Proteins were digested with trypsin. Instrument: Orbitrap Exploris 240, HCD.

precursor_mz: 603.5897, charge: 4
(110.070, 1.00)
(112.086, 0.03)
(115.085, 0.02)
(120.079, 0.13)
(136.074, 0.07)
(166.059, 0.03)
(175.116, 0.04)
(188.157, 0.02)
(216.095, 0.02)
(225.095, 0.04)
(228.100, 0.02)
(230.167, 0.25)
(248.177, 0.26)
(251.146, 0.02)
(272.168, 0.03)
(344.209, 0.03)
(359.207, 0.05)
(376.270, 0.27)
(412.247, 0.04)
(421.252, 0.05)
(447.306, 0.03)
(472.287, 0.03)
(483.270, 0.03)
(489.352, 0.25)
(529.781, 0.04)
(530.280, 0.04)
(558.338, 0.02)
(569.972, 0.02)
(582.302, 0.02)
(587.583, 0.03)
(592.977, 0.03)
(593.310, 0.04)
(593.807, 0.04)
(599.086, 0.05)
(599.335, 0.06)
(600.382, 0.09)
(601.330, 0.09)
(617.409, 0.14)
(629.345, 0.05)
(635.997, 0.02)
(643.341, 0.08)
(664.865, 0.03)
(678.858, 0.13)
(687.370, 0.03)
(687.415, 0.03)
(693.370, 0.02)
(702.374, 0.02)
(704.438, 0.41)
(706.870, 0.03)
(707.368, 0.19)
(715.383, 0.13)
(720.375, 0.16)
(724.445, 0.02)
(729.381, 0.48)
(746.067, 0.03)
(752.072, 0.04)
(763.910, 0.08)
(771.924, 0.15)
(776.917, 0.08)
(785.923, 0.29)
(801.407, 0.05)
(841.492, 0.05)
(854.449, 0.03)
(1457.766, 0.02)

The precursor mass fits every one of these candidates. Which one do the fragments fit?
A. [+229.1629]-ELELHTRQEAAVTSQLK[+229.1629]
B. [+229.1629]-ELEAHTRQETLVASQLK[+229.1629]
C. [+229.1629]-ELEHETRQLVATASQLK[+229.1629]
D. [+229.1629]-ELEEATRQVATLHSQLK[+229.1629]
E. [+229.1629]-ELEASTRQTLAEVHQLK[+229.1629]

The answer is D.

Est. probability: 99%
Interpreted peaks:
110.070,imm(H)
112.086,imm(R-NH3)
216.095,internal-SQ
225.095,internal-HS
230.167,cleaved tag
251.146,internal-LH
344.209,y4-NH3++
359.207,b1+
376.270,y1+
412.247,y5-H2O++
421.252,y5++
472.287,b2+
489.352,y2+
529.781,b7++
530.280,b7++ M+1
569.972,b13+++
593.807,b8++
599.086,parent-H2O++++
599.335,parent-NH3++++
600.382,y3-NH3+
601.330,b3+
617.409,y3+
643.341,b9++
678.858,b10++
687.415,y4-NH3+
704.438,y4+
720.375,b11-H2O++
729.381,b11++
776.917,b12-H2O++
785.923,b12++
801.407,b5+
841.492,y13++
854.449,b13++
1457.766,b11+